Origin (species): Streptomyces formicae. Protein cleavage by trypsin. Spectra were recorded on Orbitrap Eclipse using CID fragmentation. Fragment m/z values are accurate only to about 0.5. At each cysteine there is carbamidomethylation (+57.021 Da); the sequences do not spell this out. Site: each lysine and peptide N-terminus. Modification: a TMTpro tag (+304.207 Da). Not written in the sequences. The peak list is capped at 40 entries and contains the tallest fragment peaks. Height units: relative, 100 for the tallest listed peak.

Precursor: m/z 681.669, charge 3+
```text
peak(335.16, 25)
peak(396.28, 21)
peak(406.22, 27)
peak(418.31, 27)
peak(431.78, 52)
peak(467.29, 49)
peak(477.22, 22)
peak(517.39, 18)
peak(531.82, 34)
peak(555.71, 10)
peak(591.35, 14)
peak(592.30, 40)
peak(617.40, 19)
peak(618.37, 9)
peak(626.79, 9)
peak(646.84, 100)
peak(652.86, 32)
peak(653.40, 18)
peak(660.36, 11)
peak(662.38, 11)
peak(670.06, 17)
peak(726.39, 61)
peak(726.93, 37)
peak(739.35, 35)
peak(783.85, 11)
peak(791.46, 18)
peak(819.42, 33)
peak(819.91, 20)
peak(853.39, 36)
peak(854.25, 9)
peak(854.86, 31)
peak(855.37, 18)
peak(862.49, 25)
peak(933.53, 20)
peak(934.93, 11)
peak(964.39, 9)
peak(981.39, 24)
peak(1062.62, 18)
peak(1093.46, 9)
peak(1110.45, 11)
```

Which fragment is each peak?
y2	335.16
b4(2+)	396.28
y3	406.22
b1	418.31
b5(2+)	431.78
b6(2+)	467.29
y4	477.22
b7(2+)	531.82
y9(2+)	555.71
y10(2+)	591.35
y5	592.30
y11(2+)	626.79
b9(2+)	652.86
b3	662.38
b10(2+)	726.39
y6	739.35
b11(2+)	783.85
b4	791.46
b12(2+)	819.42
y7	853.39
y7+i	854.25
b13(2+)	854.86
b5	862.49
b6	933.53
b14(2+)	934.93
y8-NH3	964.39
y8	981.39
b7	1062.62
y9-NH3	1093.46
y9	1110.45

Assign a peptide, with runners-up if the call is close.
- LPFEAAEQNFDAACR - 0.99